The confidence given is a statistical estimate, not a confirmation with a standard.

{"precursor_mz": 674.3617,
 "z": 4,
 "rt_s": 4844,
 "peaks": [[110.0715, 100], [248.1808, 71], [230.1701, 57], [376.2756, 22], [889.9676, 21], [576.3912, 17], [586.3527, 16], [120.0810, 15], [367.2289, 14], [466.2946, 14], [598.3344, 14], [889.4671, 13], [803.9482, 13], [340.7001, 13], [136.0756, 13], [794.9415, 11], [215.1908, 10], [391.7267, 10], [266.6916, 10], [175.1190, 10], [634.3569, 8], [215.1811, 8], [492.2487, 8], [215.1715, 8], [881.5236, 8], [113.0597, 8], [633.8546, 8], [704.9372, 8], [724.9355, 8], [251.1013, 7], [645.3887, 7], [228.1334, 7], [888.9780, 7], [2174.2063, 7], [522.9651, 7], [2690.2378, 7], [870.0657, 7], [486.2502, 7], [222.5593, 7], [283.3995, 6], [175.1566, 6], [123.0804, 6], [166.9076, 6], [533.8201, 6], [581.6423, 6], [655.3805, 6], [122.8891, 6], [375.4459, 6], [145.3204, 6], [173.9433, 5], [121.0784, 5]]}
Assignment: no confident match

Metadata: Protease: trypsin.